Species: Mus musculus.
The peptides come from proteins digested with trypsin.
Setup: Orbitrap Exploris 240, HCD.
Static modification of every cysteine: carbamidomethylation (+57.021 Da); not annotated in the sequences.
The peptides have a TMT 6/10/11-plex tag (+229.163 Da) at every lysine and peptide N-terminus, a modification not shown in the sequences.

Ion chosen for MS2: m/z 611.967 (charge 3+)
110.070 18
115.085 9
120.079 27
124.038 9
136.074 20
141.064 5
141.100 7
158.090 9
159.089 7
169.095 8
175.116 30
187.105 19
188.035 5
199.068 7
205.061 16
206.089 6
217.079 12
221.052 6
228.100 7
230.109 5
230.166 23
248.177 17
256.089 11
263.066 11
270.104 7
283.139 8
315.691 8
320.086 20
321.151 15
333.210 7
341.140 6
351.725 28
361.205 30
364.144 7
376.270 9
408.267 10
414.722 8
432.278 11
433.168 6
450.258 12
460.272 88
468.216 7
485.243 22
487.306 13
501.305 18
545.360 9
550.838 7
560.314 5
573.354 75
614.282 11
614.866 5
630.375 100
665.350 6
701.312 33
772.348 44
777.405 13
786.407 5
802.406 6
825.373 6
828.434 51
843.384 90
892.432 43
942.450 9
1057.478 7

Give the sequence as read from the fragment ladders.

The neutral mass of the precursor (m/z 611.967, 3+) is 1832.879 Da.

y series, read from the C-terminus, beginning at water plus a proton (19.018):
y1 175.116: +156.098 = R
y3 485.243: +310.127 = a gap consistent with F + Y
y4 614.282: +129.039 = E
y5 701.312: +87.030 = S
y6 772.348: +71.036 = A
y7 843.384: +71.036 = A
y8 942.450: +99.066 = V
y9 1057.478: +115.028 = D
Last y ion to whole peptide (MH+): 776.41 = a gap, not read here

b series from the N-terminal end, starting value H+ (1.007):
b1 361.205: +360.198 = M with the terminal +229.16
b2 460.272: +99.067 = V
b3 573.354: +113.082 = L/I
b4 630.375: +57.021 = G
b5 777.405: +147.030 = M(+15.99)
b6 892.432: +115.027 = D

Putting the steps together: MVLGM[Oxidation]DVAASE<310.127>R. This is not a full sequence. L = Leu or Ile.

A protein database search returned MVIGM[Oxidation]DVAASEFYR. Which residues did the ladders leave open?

310.127: FY, 310.132 by calculation
The peptide's calculated mass is 1832.900 Da.

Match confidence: secure, 99%
Peak labels:
m/z 175.116: y(1)
m/z 485.243: y(3)
m/z 614.282: y(4)
m/z 701.312: y(5)
m/z 772.348: y(6)
m/z 843.384: y(7)
m/z 942.450: y(8)
m/z 1057.478: y(9)
m/z 361.205: b(1)
m/z 460.272: b(2)
m/z 573.354: b(3)
m/z 630.375: b(4)
m/z 777.405: b(5)
m/z 892.432: b(6)
m/z 158.090: y(1)-NH3
m/z 321.151: y(2)-NH3
m/z 468.216: y(3)-NH3
m/z 825.373: y(7)-H2O
m/z 828.434: b(6)-CH4SO
m/z 333.210: a(1)
m/z 432.278: a(2)
m/z 545.360: a(3)
m/z 199.068: int SE-H2O
m/z 205.061: int GM[Oxidation]
m/z 217.079: int SE
m/z 230.109: int AAS
m/z 263.066: int M[Oxidation]D
m/z 320.086: int GM[Oxidation]D
m/z 364.144: int SEF
m/z 433.168: int IGM[Oxidation]D
m/z 120.079: Imm-F
m/z 136.074: Imm-Y
m/z 230.166: cleaved tag